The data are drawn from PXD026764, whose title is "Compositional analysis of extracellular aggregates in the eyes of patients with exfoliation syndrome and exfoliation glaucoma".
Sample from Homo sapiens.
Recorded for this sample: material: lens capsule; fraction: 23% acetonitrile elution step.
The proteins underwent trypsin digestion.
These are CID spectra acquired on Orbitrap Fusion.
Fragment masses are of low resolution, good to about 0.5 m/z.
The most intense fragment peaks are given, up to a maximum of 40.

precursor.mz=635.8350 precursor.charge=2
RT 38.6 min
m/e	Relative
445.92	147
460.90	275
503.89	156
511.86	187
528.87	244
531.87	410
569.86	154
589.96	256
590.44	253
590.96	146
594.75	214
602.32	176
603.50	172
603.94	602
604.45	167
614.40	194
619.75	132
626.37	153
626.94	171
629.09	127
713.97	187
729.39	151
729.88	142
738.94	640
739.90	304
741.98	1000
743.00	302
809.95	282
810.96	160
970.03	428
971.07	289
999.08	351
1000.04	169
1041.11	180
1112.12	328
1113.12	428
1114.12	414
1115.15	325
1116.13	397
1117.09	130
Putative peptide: [+229.1629]-AC[+57.0215]APLPC[+57.0215]PR, probability 0.95
Mods: a TMT 6/10/11-plex tag on the N-terminus, carbamidomethylation on C2 and carbamidomethylation on C7 | Chemical formula: C51[13C]4H92N15[15N]O14S2 | Mass error: +2.3 ppm | Matched intensity: 50% | Cleavages seen: 6 of 8 | Protein: A disintegrin and metalloproteinase with thrombospondin motifs 16 (ADAMTS16, Q8TE57) | Position in protein: 1108-1116
Assigned peaks:
741.98  b5+
738.94  y6+
970.03  y8+
531.87  b3+
999.08  b7+
739.90  y6+ isotope
743.00  b5+ isotope
971.07  y8+ isotope
809.95  y7+
460.90  b2+
528.87  y4+
511.86  y4-NH3+
1000.04  b7+ isotope
810.96  y7+ isotope
503.89  a3+
626.37  parent-H2O++
629.09  b4+